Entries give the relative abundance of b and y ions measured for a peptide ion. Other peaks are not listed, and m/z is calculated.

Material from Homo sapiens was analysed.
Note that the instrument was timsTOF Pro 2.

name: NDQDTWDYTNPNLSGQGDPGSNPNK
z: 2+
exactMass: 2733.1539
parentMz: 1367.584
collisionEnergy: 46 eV
MZ: [358.136, 358.208, 472.251, 713.358, 760.290, 828.385, 875.317, 885.406, 1013.465, 1038.380, 1070.486, 1139.428, 1157.518, 1253.471, 1270.602, 1464.566, 1481.698]
relInt: [52, 86, 100, 75, 90, 65, 73, 46, 61, 46, 91, 25, 26, 60, 29, 48, 30]
label: ["b3", "y3", "y4", "y7", "b6", "y8", "b7", "y9", "y10", "b8", "y11", "b9", "y12", "b10", "y13", "b12", "y15"]

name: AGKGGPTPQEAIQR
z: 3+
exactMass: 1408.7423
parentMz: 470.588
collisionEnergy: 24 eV
MZ: [397.711, 416.262, 421.230, 462.233, 468.257, 487.299, 569.304, 616.341, 669.860, 744.400, 841.453, 994.495]
relInt: [61, 46, 100, 85, 73, 29, 68, 94, 25, 44, 46, 11]
label: ["b9++", "y3", "y7++", "b10++", "b6", "y4", "b7", "y5", "y13++", "y6", "y7", "b11"]

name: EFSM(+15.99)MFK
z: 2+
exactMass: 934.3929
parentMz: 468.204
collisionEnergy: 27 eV
MZ: [294.181, 425.222, 572.257, 659.289, 806.358]
relInt: [35, 100, 17, 83, 17]
label: ["y2", "y3", "y4", "y5", "y6"]

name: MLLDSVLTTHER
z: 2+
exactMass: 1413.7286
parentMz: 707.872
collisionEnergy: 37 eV
MZ: [245.132, 358.216, 441.220, 473.243, 542.268, 560.275, 643.316, 659.343, 756.400, 772.427, 855.468, 942.500, 974.523, 1057.527, 1111.582, 1170.611, 1283.695]
relInt: [65, 26, 37, 18, 43, 22, 100, 22, 77, 34, 24, 50, 7, 54, 21, 36, 11]
label: ["b2", "b3", "y3", "b4", "y4", "b5", "y5", "b6", "y6", "b7", "y7", "y8", "b9", "y9", "b10", "y10", "y11"]

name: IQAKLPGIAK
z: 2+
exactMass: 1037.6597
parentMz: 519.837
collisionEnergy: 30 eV
MZ: [218.150, 242.150, 313.187, 331.234, 388.255, 441.282, 485.308, 554.366, 598.392, 651.419, 708.440, 726.487, 797.524, 821.524, 892.561, 925.583]
relInt: [6, 42, 98, 17, 47, 45, 76, 22, 34, 29, 40, 62, 100, 37, 28, 32]
label: ["y2", "b2", "b3", "y3", "y4", "b4", "y5", "b5", "y6", "b6", "b7", "y7", "y8", "b8", "b9", "y9"]

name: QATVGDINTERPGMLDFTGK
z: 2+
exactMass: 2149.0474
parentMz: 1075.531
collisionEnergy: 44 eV
MZ: [301.151, 305.182, 452.250, 572.267, 680.361, 965.476, 1029.485, 1121.577, 1250.620, 1351.667, 1578.794, 1698.812]
relInt: [68, 42, 43, 68, 43, 28, 100, 51, 48, 56, 65, 15]
label: ["b3", "y3", "y4", "b6", "y6", "y9", "b10", "y10", "y11", "y12", "y14", "b16"]

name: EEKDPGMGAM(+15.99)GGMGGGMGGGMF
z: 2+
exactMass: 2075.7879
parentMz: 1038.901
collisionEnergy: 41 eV
MZ: [468.191, 502.214, 656.289, 770.296, 787.329, 1015.379, 1062.423, 1421.549, 1478.571]
relInt: [97, 91, 48, 47, 19, 38, 100, 86, 17]
label: ["y5", "b4", "b6", "y9", "b7", "y12", "b10", "b15", "b16"]